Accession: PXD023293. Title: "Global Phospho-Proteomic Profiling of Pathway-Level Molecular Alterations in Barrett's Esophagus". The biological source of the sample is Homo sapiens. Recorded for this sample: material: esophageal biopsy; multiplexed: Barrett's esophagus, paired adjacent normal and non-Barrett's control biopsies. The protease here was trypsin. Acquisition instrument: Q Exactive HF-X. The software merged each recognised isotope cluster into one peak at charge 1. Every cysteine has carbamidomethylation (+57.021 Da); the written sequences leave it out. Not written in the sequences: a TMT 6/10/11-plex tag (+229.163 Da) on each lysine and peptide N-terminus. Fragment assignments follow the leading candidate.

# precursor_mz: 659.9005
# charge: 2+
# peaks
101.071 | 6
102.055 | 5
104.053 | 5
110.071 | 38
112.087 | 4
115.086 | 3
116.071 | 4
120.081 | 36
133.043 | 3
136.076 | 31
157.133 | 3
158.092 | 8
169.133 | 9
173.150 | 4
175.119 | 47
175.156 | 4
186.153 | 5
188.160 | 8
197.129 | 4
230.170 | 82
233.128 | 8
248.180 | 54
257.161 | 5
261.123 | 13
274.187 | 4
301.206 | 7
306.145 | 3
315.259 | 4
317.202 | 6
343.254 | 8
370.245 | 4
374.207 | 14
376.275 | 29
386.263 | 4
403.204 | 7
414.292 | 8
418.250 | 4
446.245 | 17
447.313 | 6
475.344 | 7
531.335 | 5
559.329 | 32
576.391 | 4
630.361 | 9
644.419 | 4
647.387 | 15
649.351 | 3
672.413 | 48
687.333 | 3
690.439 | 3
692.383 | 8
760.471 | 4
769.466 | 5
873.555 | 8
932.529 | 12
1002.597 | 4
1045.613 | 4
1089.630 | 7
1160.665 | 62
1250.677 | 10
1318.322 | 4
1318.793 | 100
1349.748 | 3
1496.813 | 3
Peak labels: 175.119 = y1 +R; 274.187 = y2 +V; 647.387 = y5 +PYL; 760.471 = y6 +I; 873.555 = y7 +L; 1002.597 = y8 +E; 317.202 = b1 +S; 446.245 = b2 +E; 559.329 = b3 +L; 672.413 = b4 +I; 769.466 = b5 +P; 932.529 = b6 +Y; 1045.613 = b7 +L; 158.092 = y1-NH3; 257.161 = y2-NH3; 370.245 = y3-NH3; 630.361 = y5-NH3; 418.250 = a2; 531.335 = a3; 644.419 = a4; 1318.793 = p; 374.207 = int(IPY); 102.055 = imm(E); 112.087 = imm(R-NH3); 136.076 = imm(Y); 230.170 = tag ion
Assignment: SELIPYLVR, probability 99%
Modified residues: only the fixed ones
Chemical formula: C59[13C]4H104N13[15N]O16
Monoisotopic mass: 1317.7859 Da
Error: +0.4 ppm
Intensity explained: 54%
Bonds covered: 8 of 8
Organism: Homo sapiens
Precursor neutral mass: 1317.786 Da